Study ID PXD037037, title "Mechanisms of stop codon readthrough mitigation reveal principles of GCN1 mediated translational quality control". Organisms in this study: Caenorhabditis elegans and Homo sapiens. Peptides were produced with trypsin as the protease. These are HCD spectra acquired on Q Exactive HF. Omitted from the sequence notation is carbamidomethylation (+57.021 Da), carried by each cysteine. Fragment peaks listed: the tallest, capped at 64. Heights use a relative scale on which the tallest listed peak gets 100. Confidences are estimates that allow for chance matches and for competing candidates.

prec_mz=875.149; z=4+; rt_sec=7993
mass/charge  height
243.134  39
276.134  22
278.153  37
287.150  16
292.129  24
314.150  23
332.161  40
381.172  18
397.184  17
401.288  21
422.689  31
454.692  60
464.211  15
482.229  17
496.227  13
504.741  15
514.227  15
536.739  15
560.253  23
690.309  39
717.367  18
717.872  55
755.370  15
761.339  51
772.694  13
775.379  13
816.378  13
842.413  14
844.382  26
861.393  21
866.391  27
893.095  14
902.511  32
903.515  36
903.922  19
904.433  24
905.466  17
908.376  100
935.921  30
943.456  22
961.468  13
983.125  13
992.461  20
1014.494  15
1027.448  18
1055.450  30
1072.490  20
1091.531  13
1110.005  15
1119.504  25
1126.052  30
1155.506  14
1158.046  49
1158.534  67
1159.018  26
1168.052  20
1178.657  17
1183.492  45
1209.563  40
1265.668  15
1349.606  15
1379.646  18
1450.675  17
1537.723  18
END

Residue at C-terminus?
That is lysine (K).

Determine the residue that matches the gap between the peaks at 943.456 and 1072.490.
The interval measures 129.034 and matches glutamate (E), residue mass 129.043.

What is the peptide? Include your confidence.
FRCPEAM(ox)FQPSFLGM(ox)ESAGIHETSYNSIMK 99%

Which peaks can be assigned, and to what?
278.15 -> y2, 755.37 -> y6, 842.41 -> y7, 943.46 -> y8, 1072.49 -> y9, 1209.56 -> y10, 1379.65 -> y12, 1450.68 -> y13, 1537.72 -> y14, 935.92 -> y17++, 992.46 -> y18++, 1158.05 -> y21++, 464.21 -> b3, 690.31 -> b5, 761.34 -> b6, 381.17 -> b6++, 908.38 -> b7, 454.69 -> b7++, 1055.45 -> b8, 1183.49 -> b9, 903.92 -> y17-CH4SO++, 287.15 -> b2-NH3, 844.38 -> b7-CH4SO, 1119.50 -> b9-CH4SO, 1027.45 -> a8, 1155.51 -> a9, 276.13 -> int(FQ), 314.15 -> int(PSF-H2O), 332.16 -> int(PSF)